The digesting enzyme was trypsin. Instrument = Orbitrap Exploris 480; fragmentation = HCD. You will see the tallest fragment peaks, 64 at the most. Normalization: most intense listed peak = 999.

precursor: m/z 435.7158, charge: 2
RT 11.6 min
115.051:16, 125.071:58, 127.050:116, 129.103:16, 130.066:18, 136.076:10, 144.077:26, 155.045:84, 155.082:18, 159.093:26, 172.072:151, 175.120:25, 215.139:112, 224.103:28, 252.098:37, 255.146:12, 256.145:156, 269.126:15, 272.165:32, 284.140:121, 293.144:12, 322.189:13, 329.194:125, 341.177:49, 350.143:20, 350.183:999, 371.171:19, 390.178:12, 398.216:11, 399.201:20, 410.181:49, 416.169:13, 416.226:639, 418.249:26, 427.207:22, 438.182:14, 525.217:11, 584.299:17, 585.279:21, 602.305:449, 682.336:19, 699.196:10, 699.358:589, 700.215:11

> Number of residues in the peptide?
8 residues long.

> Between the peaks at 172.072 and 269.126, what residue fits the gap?
The gap is 97.054, which matches proline (P), residue mass 97.053.

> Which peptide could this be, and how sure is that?
GNPWSGPR (99%)

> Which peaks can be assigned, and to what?
175.120 y1 +R | 329.194 y3 +GP | 416.226 y4 +S | 602.305 y5 +W | 699.358 y6 +P | 350.183 y6²⁺ | 172.072 b2 +GN | 269.126 b3 +P | 255.146 y2-NH3 | 398.216 y4-H2O | 399.201 y4-NH3 | 584.299 y5-H2O | 585.279 y5-NH3 | 293.144 y5-NH3²⁺ | 682.336 y6-NH3 | 341.177 y6-H2O²⁺ | 155.045 b2-NH3 | 252.098 b3-NH3 | 438.182 b4-NH3 | 144.077 a2 | 155.082 int. GP | 256.145 int. PW-CO | 284.140 int. PW | 371.171 int. PWS | 159.093 Imm-W

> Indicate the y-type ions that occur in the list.
y1, y3, y4, y5 and y6.

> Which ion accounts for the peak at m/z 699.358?
For m/z 699.358, the assignment is y6: the last 6 residues (PWSGPR), charge 1+.

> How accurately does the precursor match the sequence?
Against the calculated m/z of 435.7145, the error is +3.0 ppm.